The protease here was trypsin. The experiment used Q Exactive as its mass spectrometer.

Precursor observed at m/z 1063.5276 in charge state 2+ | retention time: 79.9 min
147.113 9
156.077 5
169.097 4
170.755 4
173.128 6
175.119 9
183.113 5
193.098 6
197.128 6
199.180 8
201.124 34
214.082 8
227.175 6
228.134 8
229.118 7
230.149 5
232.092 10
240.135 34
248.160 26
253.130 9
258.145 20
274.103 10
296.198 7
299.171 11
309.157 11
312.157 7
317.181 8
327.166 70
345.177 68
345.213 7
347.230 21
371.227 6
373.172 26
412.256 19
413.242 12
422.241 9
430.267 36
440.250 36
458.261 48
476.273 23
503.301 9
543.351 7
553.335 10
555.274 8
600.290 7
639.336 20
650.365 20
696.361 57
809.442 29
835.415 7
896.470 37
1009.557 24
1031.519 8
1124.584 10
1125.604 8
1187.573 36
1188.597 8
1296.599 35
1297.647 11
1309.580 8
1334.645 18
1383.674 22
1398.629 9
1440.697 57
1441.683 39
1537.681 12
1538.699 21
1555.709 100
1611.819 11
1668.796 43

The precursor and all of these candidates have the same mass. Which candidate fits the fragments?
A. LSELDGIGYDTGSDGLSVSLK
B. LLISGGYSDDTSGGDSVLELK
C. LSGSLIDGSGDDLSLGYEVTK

LSGSLIDGSGDDLSLGYEVTK, choice C. b and y ions matched in the spectrum: 3 for A, 2 for B and 18 for C.

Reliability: secure, 99%
Fragment ions:
147.113 y1
248.160 y2
347.230 y3
476.273 y4
639.336 y5
696.361 y6
809.442 y7
896.470 y8
1009.557 y9
1124.584 y10
1383.674 y13
1440.697 y14
1555.709 y15
1668.796 y16
201.124 b2
258.145 b3
345.177 b4
458.261 b5
1538.699 y15-NH3
183.113 b2-H2O
240.135 b3-H2O
327.166 b4-H2O
440.250 b5-H2O
553.335 b6-H2O
173.128 a2
230.149 a3
317.181 a4
430.267 a5
199.180 int. LI-CO
214.082 int. SGS-H2O
227.175 int. LI
229.118 int. ID
232.092 int. SGS
371.227 int. GSLI
373.172 int. IDGS